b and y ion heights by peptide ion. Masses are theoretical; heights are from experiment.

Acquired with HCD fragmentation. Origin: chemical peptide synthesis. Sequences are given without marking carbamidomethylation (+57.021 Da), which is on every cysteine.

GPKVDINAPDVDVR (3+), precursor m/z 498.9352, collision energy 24
244.645 1 y4++
274.187 25 y2
283.176 3 b3
305.682 1 b6++
350.685 83 y6++
362.703 28 b7++
382.245 1 b4
386.203 7 y7++
389.214 8 y3
398.222 9 b8++
488.283 15 y4
497.272 9 b5
603.310 26 y5
610.356 19 b6
700.362 100 y6
724.399 31 b7
771.400 8 y7
795.436 30 b8
885.442 1 y8

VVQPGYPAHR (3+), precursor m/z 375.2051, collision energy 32
156.593 1 y2++
175.119 21 y1
199.144 11 b2
240.638 20 y4++
312.178 12 y2
322.169 2 y5++
327.203 7 b3
350.680 1 y6++
383.215 17 y3
399.206 10 y7++
463.236 9 y8++
480.268 100 y4
481.277 21 b5
643.331 9 y5
644.340 3 b6
700.353 38 y6
797.405 16 y7

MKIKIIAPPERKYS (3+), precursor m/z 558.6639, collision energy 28
106.050 17 y1
260.143 19 b2
277.158 23 y4++
373.227 14 b3
399.767 9 b7++
438.732 100 y7++
448.294 10 b8++
474.251 14 y8++
530.793 14 y9++
587.335 19 y10++
614.406 4 b5
651.382 28 y11++
703.439 8 b12++
707.924 46 y12++
727.490 6 b6
771.972 9 y13++
779.405 44 y6
798.527 25 b7
876.457 40 y7
947.495 9 y8
1060.579 4 y9

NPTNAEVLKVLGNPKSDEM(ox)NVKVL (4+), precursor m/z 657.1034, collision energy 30
132.102 61 y1
212.103 67 b2
231.170 68 y2
313.151 19 b3
359.265 69 y3
360.210 5 y6++
427.194 4 b4
458.334 9 y4
484.264 4 b9++
498.231 10 b5
533.798 6 b10++
553.631 5 y15+++
572.377 13 y5
596.329 73 y16+++
618.851 12 b12++
627.273 10 b6
636.334 10 b18+++
638.334 75 y11++
667.047 49 y18+++
685.346 33 b19+++
695.356 14 y12++
710.061 45 y19+++
719.412 10 y6
723.360 16 b20+++
723.867 100 y13++
726.342 17 b7
733.740 42 y20+++
771.754 48 y21+++
780.409 71 y14++
805.437 62 y22+++
829.943 63 y15++
837.788 25 y23+++
839.426 11 b8
848.455 13 y7
893.990 18 y16++
950.532 13 y17++
1050.514 26 y9